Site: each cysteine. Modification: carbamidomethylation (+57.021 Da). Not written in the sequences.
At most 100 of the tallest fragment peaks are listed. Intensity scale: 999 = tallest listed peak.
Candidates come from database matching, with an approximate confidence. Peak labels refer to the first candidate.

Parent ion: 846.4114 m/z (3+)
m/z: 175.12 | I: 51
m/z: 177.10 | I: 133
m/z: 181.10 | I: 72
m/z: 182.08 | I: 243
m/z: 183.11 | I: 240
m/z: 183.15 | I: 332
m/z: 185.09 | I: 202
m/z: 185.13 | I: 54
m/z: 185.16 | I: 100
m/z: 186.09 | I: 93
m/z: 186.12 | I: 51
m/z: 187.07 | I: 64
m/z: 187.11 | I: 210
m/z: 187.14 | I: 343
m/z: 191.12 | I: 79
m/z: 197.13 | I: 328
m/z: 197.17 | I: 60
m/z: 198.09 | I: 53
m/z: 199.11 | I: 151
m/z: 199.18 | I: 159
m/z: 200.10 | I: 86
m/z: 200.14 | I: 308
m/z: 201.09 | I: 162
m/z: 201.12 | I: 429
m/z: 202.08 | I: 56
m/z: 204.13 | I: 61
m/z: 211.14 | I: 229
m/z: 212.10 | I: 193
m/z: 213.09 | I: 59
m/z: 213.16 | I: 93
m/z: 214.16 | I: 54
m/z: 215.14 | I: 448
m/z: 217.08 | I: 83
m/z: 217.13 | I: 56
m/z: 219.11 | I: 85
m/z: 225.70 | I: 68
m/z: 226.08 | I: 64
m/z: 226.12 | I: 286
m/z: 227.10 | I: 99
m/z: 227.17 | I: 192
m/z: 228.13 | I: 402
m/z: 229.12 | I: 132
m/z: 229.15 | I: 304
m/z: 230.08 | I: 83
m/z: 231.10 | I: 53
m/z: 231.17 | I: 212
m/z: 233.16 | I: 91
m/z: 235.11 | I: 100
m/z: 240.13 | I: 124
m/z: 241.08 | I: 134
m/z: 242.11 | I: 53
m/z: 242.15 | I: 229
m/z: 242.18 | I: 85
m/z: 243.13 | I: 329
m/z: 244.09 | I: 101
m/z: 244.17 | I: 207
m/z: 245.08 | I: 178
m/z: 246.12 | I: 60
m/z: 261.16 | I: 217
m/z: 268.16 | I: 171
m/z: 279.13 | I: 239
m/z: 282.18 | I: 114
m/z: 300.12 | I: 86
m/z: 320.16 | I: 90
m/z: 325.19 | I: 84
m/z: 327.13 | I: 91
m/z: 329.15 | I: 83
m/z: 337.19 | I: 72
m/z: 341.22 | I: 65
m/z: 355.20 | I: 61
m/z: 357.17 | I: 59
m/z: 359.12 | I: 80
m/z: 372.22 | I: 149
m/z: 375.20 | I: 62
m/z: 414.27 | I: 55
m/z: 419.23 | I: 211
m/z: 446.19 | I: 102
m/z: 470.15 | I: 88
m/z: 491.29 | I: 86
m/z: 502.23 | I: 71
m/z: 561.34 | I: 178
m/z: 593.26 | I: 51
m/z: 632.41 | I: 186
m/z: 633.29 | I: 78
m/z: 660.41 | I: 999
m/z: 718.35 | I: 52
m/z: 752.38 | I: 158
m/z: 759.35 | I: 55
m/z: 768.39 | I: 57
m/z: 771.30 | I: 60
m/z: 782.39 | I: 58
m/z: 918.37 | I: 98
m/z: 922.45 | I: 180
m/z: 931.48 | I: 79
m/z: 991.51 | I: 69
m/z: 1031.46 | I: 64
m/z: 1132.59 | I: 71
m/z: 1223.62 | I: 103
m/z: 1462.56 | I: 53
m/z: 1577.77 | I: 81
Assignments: 213.16 = y2-H2O; 231.17 = y2; 242.18 = b2; 561.34 = b5; 632.41 = a6; 660.41 = b6; 1577.77 = b14
Putative peptide: KITAFVPNDGCLNFIEENDEVL [high, 85%] / something else [very low, 15%]
Precursor error: -1.3 ppm; Explained intensity: 13%; Bonds covered: 5 of 21; Neutral mass: 2536.212 Da; Specificity: one end was not made by the enzyme; Order taken from the database: K1-I2, T3-F5, P7-F14, I15-E20, V21-L22

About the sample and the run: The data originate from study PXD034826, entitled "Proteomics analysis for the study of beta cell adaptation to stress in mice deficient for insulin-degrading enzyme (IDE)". Sample origin: Mus musculus. Experimental condition: strain: NOD; material: pancreatic islets. Enzymatic digestion was performed using trypsin. The mass spectrometer was timsTOF. Multiply charged fragments may be listed at their singly charged m/z, since the data were charge-deconvoluted.